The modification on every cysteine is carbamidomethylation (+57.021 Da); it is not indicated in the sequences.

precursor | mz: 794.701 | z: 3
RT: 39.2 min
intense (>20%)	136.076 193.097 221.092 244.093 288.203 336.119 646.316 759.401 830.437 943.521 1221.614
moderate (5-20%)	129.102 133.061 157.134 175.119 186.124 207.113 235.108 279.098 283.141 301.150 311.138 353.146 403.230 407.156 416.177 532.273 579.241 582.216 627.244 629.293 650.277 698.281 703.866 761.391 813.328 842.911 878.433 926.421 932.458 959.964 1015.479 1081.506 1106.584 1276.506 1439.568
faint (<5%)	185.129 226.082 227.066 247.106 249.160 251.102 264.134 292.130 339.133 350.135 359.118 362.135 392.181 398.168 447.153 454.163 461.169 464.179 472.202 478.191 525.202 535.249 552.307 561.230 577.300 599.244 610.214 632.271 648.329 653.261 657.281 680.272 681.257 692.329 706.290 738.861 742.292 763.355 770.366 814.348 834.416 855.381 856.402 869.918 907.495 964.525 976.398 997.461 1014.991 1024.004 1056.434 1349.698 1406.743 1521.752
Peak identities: 175.119 y1; 288.203 y2; 403.230 y3; 532.273 y4; 646.316 y5; 759.401 y6; 830.437 y7; 943.521 y8; 1106.584 y9; 1221.614 y10; 1349.698 y11; 703.866 y12++; 1521.752 y13; 842.911 y14++; 878.433 y15++; 959.964 y16++; 1081.506 y18++; 221.092 b2; 336.119 b3; 464.179 b4; 627.244 b5; 698.281 b6; 1276.506 b11; 1439.568 b12; 629.293 y5-NH3; 869.918 y15-NH3++; 1014.991 y17-H2O++; 1015.479 y17-NH3++; 447.153 b4-NH3; 610.214 b5-NH3; 680.272 b6-H2O; 681.257 b6-NH3; 193.097 a2; 599.244 a5; 157.134 internal IA-CO; 185.129 internal IA; 186.124 internal GK; 207.113 internal YA-CO; 235.108 internal YA; 244.093 internal DQ; 251.102 internal YD-CO; 264.134 internal QY-CO; 279.098 internal YD; 292.130 internal QY; 301.150 internal DGK; 350.135 internal AYD; 359.118 internal NED; 392.181 internal DYI; 398.168 internal YAY; 407.156 internal YDQ; 416.177 internal DGKD; 472.202 internal LNED; 478.191 internal DQYA; 136.076 immonium Y
Candidates:
#1 GYDQYAYDGKDYIALNEDLR 99%
Explained intensity: 79%
Precursor neutral mass: 2381.081 Da
Residues whose order the peaks leave open: G1-Y2

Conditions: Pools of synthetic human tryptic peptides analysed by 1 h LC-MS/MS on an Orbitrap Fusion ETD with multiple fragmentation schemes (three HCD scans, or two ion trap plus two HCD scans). Experimental condition: run type: standard. Note that fragmentation was by HCD. Sample: chemically synthesised peptides.